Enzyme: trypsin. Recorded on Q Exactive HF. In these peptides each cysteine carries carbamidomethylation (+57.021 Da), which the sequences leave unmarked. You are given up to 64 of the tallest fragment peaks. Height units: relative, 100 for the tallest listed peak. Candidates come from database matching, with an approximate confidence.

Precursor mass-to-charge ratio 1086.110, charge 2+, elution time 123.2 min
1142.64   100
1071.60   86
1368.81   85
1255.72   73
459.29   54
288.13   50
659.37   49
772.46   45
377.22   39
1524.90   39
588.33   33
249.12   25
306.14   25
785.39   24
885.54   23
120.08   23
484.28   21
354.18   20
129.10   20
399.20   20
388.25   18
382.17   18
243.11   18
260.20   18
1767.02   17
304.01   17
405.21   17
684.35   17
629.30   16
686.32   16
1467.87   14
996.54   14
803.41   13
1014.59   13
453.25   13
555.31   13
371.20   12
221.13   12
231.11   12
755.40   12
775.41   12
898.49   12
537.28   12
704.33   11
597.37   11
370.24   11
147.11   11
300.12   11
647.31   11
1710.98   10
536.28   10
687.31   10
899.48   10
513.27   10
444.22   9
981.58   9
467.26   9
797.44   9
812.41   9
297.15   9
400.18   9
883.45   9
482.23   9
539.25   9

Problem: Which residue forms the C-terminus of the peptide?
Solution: Residue: lysine (K).

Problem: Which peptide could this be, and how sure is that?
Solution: FTGVGGQGVLLAGEILAEAQIK, probability 99%

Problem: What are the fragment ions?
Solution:
120.08	imm F
129.10	y1-H2O
147.11	y1
221.13	a2
231.11	b2-H2O
243.11	internal GGQ
249.12	b2
260.20	y2
288.13	b3-H2O
306.14	b3
370.24	y3-H2O
377.22	a4
388.25	y3
400.18	internal AEAQ
405.21	b4
444.22	b5-H2O
459.29	y4
588.33	y5
629.30	b7-H2O
647.31	b7
659.37	y6
686.32	b8-H2O
687.31	b8-NH3
704.33	b8
772.46	y7
775.41	a9
785.39	b9-H2O
803.41	b9
885.54	y8
1014.59	y9
1071.60	y10
1142.64	y11
1255.72	y12
1368.81	y13
1467.87	y14
1524.90	y15